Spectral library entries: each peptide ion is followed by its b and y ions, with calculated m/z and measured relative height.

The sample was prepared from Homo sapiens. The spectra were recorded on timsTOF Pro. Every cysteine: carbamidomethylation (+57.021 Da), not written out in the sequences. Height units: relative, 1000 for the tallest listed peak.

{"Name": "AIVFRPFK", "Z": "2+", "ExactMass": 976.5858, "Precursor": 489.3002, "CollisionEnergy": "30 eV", "peak_list": [[284.197,72,"b3"],[294.181,138,"y2"],[391.234,286,"y3"],[547.335,136,"y4"],[587.366,254,"b5"],[694.404,1000,"y5"],[793.472,640,"y6"],[831.488,46,"b7"],[906.556,130,"y7"]]}

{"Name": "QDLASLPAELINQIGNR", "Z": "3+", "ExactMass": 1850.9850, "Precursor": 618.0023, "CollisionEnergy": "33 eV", "peak_list": [[289.162,336,"y2"],[346.183,576,"y3"],[357.177,80,"b3"],[428.214,448,"b4"],[459.267,80,"y4"],[515.246,792,"b5"],[587.326,552,"y5"],[628.330,840,"b6"],[701.369,1000,"y6"],[796.420,224,"b8"],[814.453,608,"y7"],[925.463,368,"b9"],[927.537,456,"y8"],[1038.547,256,"b10"],[1056.580,424,"y9"],[1127.617,424,"y10"]]}

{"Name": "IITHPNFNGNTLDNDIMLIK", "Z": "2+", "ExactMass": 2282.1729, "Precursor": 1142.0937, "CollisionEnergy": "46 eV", "peak_list": [[227.175,228,"b2"],[260.197,283,"y2"],[328.223,192,"b3"],[373.281,392,"y3"],[465.282,1000,"b4"],[504.321,490,"y4"],[562.335,89,"b5"],[617.405,496,"y5"],[676.378,103,"b6"],[732.432,207,"y6"],[823.446,171,"b7"],[846.475,374,"y7"],[937.489,196,"b8"],[961.502,228,"y8"],[994.510,89,"b9"],[1074.586,124,"y9"],[1108.553,86,"b10"],[1175.634,61,"y10"],[1209.601,108,"b11"],[1289.677,23,"y11"],[1322.685,68,"b12"],[1346.698,162,"y12"],[1437.712,112,"b13"],[1460.741,27,"y13"],[1551.755,63,"b14"],[1607.810,23,"y14"],[1666.782,112,"b15"]]}

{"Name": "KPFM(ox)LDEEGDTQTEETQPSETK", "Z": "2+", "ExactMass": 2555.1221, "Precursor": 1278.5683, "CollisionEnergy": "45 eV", "peak_list": [[520.259,238,"b4"],[561.288,500,"y5"],[748.370,135,"b6"],[877.412,126,"b7"],[919.437,103,"y8"],[1149.527,276,"y10"],[1277.586,346,"y11"],[1279.551,1000,"b11"],[1508.657,47,"b13"]]}

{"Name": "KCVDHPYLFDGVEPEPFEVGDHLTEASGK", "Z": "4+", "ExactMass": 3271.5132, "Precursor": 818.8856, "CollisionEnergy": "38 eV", "peak_list": [[320.647,485,"b5(2+)"],[362.203,951,"y4"],[369.174,376,"b6(2+)"],[421.722,450,"y8(2+)"],[450.705,456,"b7(2+)"],[491.246,208,"y5"],[503.228,193,"b4"],[507.247,480,"b8(2+)"],[507.746,416,"y10(2+)"],[557.280,322,"y11(2+)"],[580.781,257,"b9(2+)"],[592.294,287,"y6"],[621.802,376,"y12(2+)"],[638.295,1000,"b10(2+)"],[640.287,698,"b5"],[666.806,683,"b11(2+)"],[695.336,277,"y13(2+)"],[705.378,223,"y7"],[716.340,396,"b12(2+)"],[737.340,366,"b6"],[743.862,243,"y14(2+)"],[780.861,356,"b13(2+)"],[842.437,238,"y8"],[856.910,629,"y16(2+)"],[900.403,178,"b7"],[921.431,243,"y17(2+)"],[957.464,163,"y9"],[999.476,257,"y19(2+)"],[1013.487,198,"b8"],[1014.485,287,"y10"],[1056.990,352,"y20(2+)"],[1113.553,49,"y11"],[1130.524,228,"y21(2+)"],[1187.066,267,"y22(2+)"],[1268.598,168,"y23(2+)"],[1275.583,317,"b10"],[1332.604,248,"b11"],[1431.673,153,"b12"],[1560.715,149,"b13"]]}

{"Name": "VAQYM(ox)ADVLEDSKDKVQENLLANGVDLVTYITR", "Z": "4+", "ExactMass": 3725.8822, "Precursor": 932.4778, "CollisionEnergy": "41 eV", "peak_list": [[276.167,376,"y2"],[299.171,540,"b3"],[389.251,624,"y3"],[462.235,182,"b4"],[540.308,412,"y9(2+)"],[552.314,394,"y4"],[609.270,212,"b5"],[653.362,1000,"y5"],[661.359,345,"y12(2+)"],[680.307,236,"b6"],[717.901,461,"y13(2+)"],[752.430,327,"y6"],[795.334,61,"b7"],[855.406,236,"b15(2+)"],[865.514,321,"y7"],[894.403,327,"b8"],[904.940,218,"b16(2+)"],[980.541,461,"y8"],[1007.487,61,"b9"],[1079.609,515,"y9"],[1090.512,327,"b19(2+)"],[1136.529,297,"b10"],[1136.631,327,"y10"],[1147.054,333,"b20(2+)"],[1203.597,545,"b21(2+)"],[1239.115,79,"b22(2+)"],[1250.674,194,"y11"],[1251.556,364,"b11"],[1296.136,291,"b23(2+)"],[1296.187,521,"y23(2+)"],[1321.711,121,"y12"],[1434.795,188,"y13"],[1488.237,376,"b27(2+)"],[1524.298,352,"y27(2+)"]]}

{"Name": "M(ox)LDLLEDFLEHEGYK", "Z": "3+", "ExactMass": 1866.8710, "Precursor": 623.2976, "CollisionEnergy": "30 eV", "peak_list": [[261.127,370,"b2"],[310.176,170,"y2"],[317.153,551,"y5(2+)"],[367.198,294,"y3"],[376.154,627,"b3"],[381.674,149,"y6(2+)"],[438.217,292,"y7(2+)"],[489.238,483,"b4"],[496.240,445,"y4"],[511.751,515,"y8(2+)"],[569.264,491,"y9(2+)"],[602.322,145,"b5"],[633.299,985,"y5"],[633.786,555,"y10(2+)"],[690.328,560,"y11(2+)"],[731.364,104,"b6"],[746.870,362,"y12(2+)"],[751.348,32,"b12(2+)"],[762.342,1000,"y6"],[779.858,49,"b13(2+)"],[804.383,419,"y13(2+)"],[846.391,294,"b7"],[860.925,251,"y14(2+)"],[875.426,470,"y7"],[993.460,249,"b8"],[1022.494,215,"y8"],[1106.544,60,"b9"],[1137.521,340,"y9"],[1235.586,21,"b10"],[1266.564,172,"y10"],[1379.648,104,"y11"],[1492.732,21,"y12"]]}